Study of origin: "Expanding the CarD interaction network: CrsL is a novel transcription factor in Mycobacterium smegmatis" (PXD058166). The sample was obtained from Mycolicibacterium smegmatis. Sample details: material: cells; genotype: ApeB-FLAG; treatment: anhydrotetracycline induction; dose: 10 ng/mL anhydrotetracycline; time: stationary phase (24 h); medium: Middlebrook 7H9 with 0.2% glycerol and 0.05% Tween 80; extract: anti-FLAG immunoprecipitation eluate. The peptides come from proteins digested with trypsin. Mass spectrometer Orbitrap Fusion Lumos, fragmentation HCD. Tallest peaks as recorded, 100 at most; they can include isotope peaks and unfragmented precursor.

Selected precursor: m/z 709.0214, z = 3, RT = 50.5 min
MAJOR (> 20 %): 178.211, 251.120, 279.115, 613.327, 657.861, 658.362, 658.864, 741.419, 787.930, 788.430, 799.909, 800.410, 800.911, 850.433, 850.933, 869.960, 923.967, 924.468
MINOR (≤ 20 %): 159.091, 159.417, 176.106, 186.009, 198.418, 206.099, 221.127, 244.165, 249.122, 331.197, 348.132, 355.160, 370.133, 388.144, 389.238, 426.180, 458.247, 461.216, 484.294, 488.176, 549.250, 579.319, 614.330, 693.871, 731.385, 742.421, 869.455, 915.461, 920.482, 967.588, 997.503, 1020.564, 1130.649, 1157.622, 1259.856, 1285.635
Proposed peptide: MFFTPDTGAHYVQGAILEK [fairly high, 90%]
Precursor mass error: +3.5 ppm
Share of listed intensity explained: 49%
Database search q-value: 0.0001
Protein match: LGFP repeat protein (MSMEG_2739, A0QVY4)
Residues: 82-100
Taxon: Mycolicibacterium smegmatis
Measured neutral mass: 2124.042 Da
Order taken from the database: P5-D6, T7-A9, Y11-I16, L17-K19
Fragment annotation: y_3 (389.24); y_9 (1020.56); y_10 (1157.62); y_10^2 (579.32); y_13^2 (693.87); y_15^2 (799.91); y_16^2 (850.43); y_17^2 (923.97); y_18^2 (997.50); b_2 (279.12); b_3 (426.18); y_7-NH3 (741.42); y_17-NH3^2 (915.46); a_2 (251.12); int(FT-CO) (221.13); int(FT) (249.12); y_7-NH3+i (742.42); y_15^2+i (800.41); y_15^2+2i (800.91); y_16^2+i (850.93); y_17^2+i (924.47)